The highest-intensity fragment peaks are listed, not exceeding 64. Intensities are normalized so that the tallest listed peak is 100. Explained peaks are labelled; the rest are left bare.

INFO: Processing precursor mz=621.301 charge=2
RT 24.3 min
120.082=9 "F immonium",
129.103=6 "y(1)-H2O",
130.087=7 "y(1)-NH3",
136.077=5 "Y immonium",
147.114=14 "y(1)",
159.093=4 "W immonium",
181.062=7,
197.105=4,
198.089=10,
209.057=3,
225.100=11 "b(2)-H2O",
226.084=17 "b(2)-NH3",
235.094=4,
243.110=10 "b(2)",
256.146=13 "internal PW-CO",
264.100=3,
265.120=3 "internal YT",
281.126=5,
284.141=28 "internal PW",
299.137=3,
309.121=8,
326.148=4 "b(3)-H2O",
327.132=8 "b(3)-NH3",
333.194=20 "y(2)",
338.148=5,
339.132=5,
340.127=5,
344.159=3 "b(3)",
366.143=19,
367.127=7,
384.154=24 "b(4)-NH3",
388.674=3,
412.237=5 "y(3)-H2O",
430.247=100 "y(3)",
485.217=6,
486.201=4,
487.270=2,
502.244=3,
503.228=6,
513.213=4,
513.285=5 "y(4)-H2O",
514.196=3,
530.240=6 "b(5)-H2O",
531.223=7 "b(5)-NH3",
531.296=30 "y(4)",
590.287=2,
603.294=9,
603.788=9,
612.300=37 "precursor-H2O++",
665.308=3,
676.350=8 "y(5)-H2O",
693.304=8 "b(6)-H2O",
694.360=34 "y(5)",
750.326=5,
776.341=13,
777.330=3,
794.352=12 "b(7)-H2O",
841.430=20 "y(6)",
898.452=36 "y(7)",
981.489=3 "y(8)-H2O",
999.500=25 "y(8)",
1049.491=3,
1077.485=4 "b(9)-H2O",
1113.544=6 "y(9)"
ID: QNTGFYTPWK, probability 99%
PTMs: none; Chemical formula: C59H80N14O16; Share of listed intensity explained: 76%; Bonds covered: 9 of 9; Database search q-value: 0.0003; Protein: S-layer protein (KsCSTR_09970, A0A6G7GLF5); Protein positions: 776-785; Taxon: Kuenenia stuttgartiensis; Peptide ends: one end was not made by the enzyme; Order taken from the database: none

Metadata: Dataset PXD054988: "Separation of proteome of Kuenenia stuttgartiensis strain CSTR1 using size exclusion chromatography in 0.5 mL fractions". The sample was taken from Candidatus Kuenenia stuttgartensis. French press lysis, SEC (Superdex 200, 100 mM ammonium bicarbonate), GAPDH internal standard, DTT/IAA, trypsin digestion, C18 desalting, nano-LC-MS/MS on Orbitrap Fusion, 60 min gradient. Experimental condition: run type: fraction series; strain: CSTR1; material: cell extract; extract: size exclusion fraction F4 (0.5 mL); fraction: F4. Protein cleavage by trypsin. The instrument was Orbitrap Fusion, and the fragmentation method was HCD.